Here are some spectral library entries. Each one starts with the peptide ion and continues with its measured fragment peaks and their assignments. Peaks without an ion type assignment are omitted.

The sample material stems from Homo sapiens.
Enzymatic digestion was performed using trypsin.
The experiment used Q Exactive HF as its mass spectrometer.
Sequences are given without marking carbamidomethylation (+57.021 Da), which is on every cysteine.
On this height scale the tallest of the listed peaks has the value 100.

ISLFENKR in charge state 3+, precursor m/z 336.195
picco 112.087 int. 2 "Imm-R-NH3"
picco 120.081 int. 50 "Imm-F"
picco 158.093 int. 4 "y(1)-NH3"
picco 173.129 int. 100 "a(2)"
picco 175.119 int. 33 "y(1)"
picco 183.114 int. 2 "b(2)-H2O"
picco 201.124 int. 19 "b(2)"
picco 233.165 int. 7 "int LF-CO"
picco 249.125 int. 4 "int FE-CO"
picco 261.162 int. 2 "int LF"
picco 264.649 int. 2 "y(4)-H2O++"
picco 273.652 int. 1 "y(4)++"
picco 277.121 int. 3 "int FE"
picco 286.190 int. 2 "y(2)-NH3"
picco 303.214 int. 4 "y(2)"
picco 347.188 int. 24 "y(5)++"
picco 400.233 int. 3 "y(3)-NH3"
picco 403.732 int. 6 "y(6)++"
picco 417.258 int. 18 "y(3)"
picco 438.237 int. 1 "y(7)-H2O++"
picco 447.245 int. 7 "y(7)++"
picco 528.296 int. 3 "y(4)-H2O"
picco 546.300 int. 38 "y(4)"
picco 675.358 int. 2 "y(5)-H2O"
picco 676.344 int. 6 "y(5)-NH3"
picco 693.370 int. 76 "y(5)"
picco 806.455 int. 1 "y(6)"
Conf.: confident, 99%

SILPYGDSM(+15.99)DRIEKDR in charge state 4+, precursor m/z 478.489
picco 112.087 int. 3 "Imm-R-NH3"
picco 136.076 int. 41 "Imm-Y"
picco 158.093 int. 3 "y(1)-NH3"
picco 173.129 int. 100 "a(2)"
picco 175.119 int. 36 "y(1)"
picco 201.124 int. 39 "b(2)"
picco 314.210 int. 3 "b(3)"
picco 408.739 int. 7 "y(6)++"
picco 418.243 int. 5 "y(3)"
picco 466.255 int. 4 "y(7)++"
picco 533.248 int. 16 "y(13)+++"
picco 551.287 int. 13 "y(9)-CH4SO++"
picco 583.292 int. 24 "y(9)++"
picco 608.801 int. 3 "y(10)-CH4SO++"
picco 637.312 int. 38 "y(11)-CH4SO++"
picco 640.802 int. 4 "y(10)++"
picco 669.311 int. 39 "y(11)++"
picco 718.844 int. 48 "y(12)-CH4SO++"
picco 741.839 int. 4 "y(12)-H2O++"
picco 742.336 int. 6 "y(12)-NH3++"
picco 750.844 int. 38 "y(12)++"
Conf.: confident, 99%

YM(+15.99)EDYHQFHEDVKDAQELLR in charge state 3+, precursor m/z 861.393
picco 110.072 int. 40 "Imm-H"
picco 120.081 int. 19 "Imm-F"
picco 136.076 int. 100 "Imm-Y"
picco 175.120 int. 36 "y(1)"
picco 199.181 int. 14 "int LL-CO"
picco 227.177 int. 8 "int LL"
picco 247.109 int. 21 "b(2)-CH4SO"
picco 266.127 int. 6 "int HQ"
picco 288.203 int. 12 "y(2)"
picco 311.107 int. 21 "b(2)"
picco 392.115 int. 5 "int M(+15.99)ED"
picco 401.285 int. 9 "y(3)"
picco 486.778 int. 13 "y(8)++"
picco 491.183 int. 8 "b(4)-CH4SO"
picco 530.335 int. 7 "y(4)"
picco 536.316 int. 18 "y(9)++"
picco 555.170 int. 10 "b(4)"
picco 658.386 int. 14 "y(5)"
picco 726.875 int. 21 "y(12)++"
picco 729.429 int. 46 "y(6)"
picco 756.280 int. 20 "b(11)++"
picco 800.414 int. 13 "y(13)++"
picco 844.456 int. 67 "y(7)"
picco 855.732 int. 12 "precursor-NH3+++"
picco 855.936 int. 15 "y(14)-NH3++"
picco 864.441 int. 17 "y(14)++"
picco 924.462 int. 8 "y(15)-NH3++"
picco 932.972 int. 32 "y(15)++"
picco 972.551 int. 40 "y(8)"
picco 983.364 int. 5 "b(7)"
picco 1005.503 int. 6 "y(16)-H2O++"
picco 1014.504 int. 27 "y(16)++"
picco 1071.622 int. 23 "y(9)"
picco 1072.025 int. 20 "y(17)++"
picco 1127.541 int. 14 "y(18)-H2O++"
picco 1136.544 int. 40 "y(18)++"
picco 1186.652 int. 26 "y(10)"
picco 1315.685 int. 20 "y(11)"
picco 1452.760 int. 15 "y(12)"
picco 1599.825 int. 12 "y(13)"
Conf.: confident, 99%

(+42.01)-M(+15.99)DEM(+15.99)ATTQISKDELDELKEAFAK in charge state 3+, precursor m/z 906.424
picco 120.081 int. 19 "Imm-F"
picco 129.103 int. 39 "y(1)-H2O"
picco 130.087 int. 12 "y(1)-NH3"
picco 147.113 int. 26 "y(1)"
picco 162.059 int. 12 "a(1)"
picco 190.054 int. 100 "b(1)"
picco 200.140 int. 6 "y(2)-H2O"
picco 201.124 int. 6 "y(2)-NH3"
picco 216.135 int. 6 "int SK"
picco 217.083 int. 8 "int DE-CO"
picco 218.151 int. 16 "y(2)"
picco 219.081 int. 5 "int M(+15.99)A"
picco 230.114 int. 16 "int TQ"
picco 241.083 int. 7 "b(2)-CH4SO"
picco 245.078 int. 29 "int DE"
picco 305.081 int. 27 "b(2)"
picco 329.184 int. 5 "int QIS"
picco 331.162 int. 6 "int TTQ"
picco 365.219 int. 10 "y(3)"
picco 370.125 int. 8 "b(3)-CH4SO"
picco 374.104 int. 7 "int DEM(+15.99)-H2O"
picco 392.113 int. 22 "int DEM(+15.99)"
picco 434.124 int. 17 "b(3)"
picco 436.257 int. 13 "y(4)"
picco 476.251 int. 5 "int KEAF"
picco 517.161 int. 8 "b(4)-CH4SO"
picco 547.291 int. 6 "y(5)-H2O"
picco 565.300 int. 14 "y(5)"
picco 581.159 int. 15 "b(4)"
picco 652.193 int. 6 "b(5)"
picco 693.400 int. 12 "y(6)"
picco 806.486 int. 9 "y(7)"
picco 811.922 int. 10 "y(14)++"
picco 812.420 int. 17 "y(14)++ isotope"
picco 868.463 int. 6 "y(15)++"
picco 868.957 int. 11 "y(15)++ isotope"
picco 923.981 int. 7 "y(16)-NH3++"
picco 932.498 int. 5 "y(16)++"
picco 932.991 int. 8 "y(16)++ isotope"
picco 935.520 int. 12 "y(8)"
picco 974.500 int. 5 "y(17)-NH3++"
picco 983.015 int. 12 "y(17)++"
picco 983.520 int. 24 "y(17)++ isotope"
picco 1025.033 int. 5 "y(18)-NH3++"
picco 1033.548 int. 13 "y(18)++"
picco 1050.549 int. 18 "y(9)"
picco 1142.585 int. 7 "y(20)++"
picco 1163.626 int. 10 "y(10)"
picco 1264.624 int. 5 "y(22)++"
picco 1292.676 int. 8 "y(11)"
picco 1293.676 int. 9 "y(11) isotope"
picco 1407.712 int. 15 "y(12)"
picco 1622.833 int. 12 "y(14)"
picco 1623.840 int. 17 "y(14) isotope"
Conf.: confident, 99%

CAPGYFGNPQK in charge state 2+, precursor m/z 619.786
picco 129.103 int. 29 "y(1)-H2O"
picco 130.087 int. 11 "y(1)-NH3"
picco 133.043 int. 16 "a(1)"
picco 136.076 int. 37 "Imm-Y"
picco 147.113 int. 23 "y(1)"
picco 204.081 int. 100 "a(2)"
picco 232.076 int. 25 "b(2)"
picco 318.147 int. 27 "int PGY"
picco 372.226 int. 33 "y(3)"
picco 465.214 int. 6 "int PGYF"
picco 504.255 int. 32 "y(9)++"
picco 543.290 int. 17 "y(5)"
picco 636.279 int. 16 "int PGYFGN"
picco 690.360 int. 25 "y(6)"
picco 853.421 int. 15 "y(7)"
picco 910.444 int. 37 "y(8)"
picco 990.471 int. 7 "y(9)-NH3"
picco 1007.497 int. 62 "y(9)"
Conf.: confident, 99%